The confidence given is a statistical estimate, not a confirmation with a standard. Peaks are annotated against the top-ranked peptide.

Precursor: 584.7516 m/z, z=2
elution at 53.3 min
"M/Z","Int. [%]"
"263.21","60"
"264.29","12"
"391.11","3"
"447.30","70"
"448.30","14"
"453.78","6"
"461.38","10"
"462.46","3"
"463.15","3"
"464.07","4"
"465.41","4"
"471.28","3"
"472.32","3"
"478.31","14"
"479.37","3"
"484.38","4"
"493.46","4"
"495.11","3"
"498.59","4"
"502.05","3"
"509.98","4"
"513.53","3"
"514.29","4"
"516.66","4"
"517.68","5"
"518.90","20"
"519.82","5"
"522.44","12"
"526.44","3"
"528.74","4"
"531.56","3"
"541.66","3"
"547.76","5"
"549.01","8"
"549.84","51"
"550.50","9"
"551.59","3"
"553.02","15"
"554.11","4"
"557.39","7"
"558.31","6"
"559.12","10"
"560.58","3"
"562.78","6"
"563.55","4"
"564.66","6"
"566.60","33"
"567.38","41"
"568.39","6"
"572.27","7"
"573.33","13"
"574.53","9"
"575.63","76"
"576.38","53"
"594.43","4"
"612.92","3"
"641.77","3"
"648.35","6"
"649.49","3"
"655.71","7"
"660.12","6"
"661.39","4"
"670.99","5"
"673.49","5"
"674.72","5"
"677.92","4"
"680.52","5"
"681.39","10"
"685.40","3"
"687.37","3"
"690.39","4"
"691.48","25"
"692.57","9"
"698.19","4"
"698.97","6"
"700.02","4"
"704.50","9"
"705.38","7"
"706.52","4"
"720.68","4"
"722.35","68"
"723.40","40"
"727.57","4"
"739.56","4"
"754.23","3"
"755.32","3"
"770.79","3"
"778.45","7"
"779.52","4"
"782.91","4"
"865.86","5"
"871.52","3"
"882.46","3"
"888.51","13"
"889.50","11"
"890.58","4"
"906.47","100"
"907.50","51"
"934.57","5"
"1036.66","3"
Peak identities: 263.21 = y2 +PF, 447.30 = y4 +PS, 594.43 = y5 +M[Oxidation], 691.48 = y6 +P, 778.45 = y7 +S, 478.31 = b4, 722.35 = b6 +PM[Oxidation], 906.47 = b8 +PS, 461.38 = b4-NH3, 557.39 = b5-H2O, 704.50 = b6-H2O, 888.51 = b8-H2O, 575.63 = precursor-H2O^2, 448.30 = y4+i, 462.46 = b4-NH3+i, 479.37 = b4+i, 692.57 = y6+i, 723.40 = b6+i, 779.52 = y7+i, 907.50 = b8+i
Matches:
1) QFDSPM[Oxidation]PSPF, 0.98
PTMs: oxidation on M6; Molecular formula: C53H73N11O17S; Precursor mass error: -1.7 ppm; Share of listed intensity explained: 51%; Bond coverage: 5 of 9; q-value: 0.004; Measured neutral mass: 1167.489 Da; Specificity: one end was not made by the enzyme; Stretches of unproven order: Q1-D3, P7-S8, P9-F10

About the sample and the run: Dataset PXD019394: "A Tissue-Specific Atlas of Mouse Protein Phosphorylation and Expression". Species of origin: Mus musculus. The sample: run type: fraction series; material: brain; extract: whole proteome, in-gel tryptic digest; fraction: 2. The protein sample was treated with trypsin for digestion. Instrument: LTQ Orbitrap (fragmentation by CID). Fragment tolerance: 0.5 m/z.